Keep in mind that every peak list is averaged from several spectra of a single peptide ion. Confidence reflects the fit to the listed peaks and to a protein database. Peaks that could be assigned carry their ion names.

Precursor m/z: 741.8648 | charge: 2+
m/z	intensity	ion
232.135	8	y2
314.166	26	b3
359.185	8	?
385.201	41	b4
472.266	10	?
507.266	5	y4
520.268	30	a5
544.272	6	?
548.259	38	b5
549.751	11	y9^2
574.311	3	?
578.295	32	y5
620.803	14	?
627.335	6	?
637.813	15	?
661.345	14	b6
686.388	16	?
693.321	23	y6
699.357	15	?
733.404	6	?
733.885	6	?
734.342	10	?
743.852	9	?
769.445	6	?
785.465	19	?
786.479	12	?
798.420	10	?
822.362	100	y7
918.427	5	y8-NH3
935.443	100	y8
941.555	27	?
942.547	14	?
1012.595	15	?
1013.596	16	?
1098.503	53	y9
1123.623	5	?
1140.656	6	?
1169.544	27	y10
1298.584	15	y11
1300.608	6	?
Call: ALEAYIEDAQFGR
Posterior probability: 0.99
Also possible: none in contention
Mods: none
Explained intensity: 67%
Protein match: Pentatricopeptide repeat-containing protein 10, chloroplastic (PPR10, B8Y6I0)
Residues: 774-786
Taxon: Zea mays

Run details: The sample is from Zea mays. Precursor fragmentation: CID.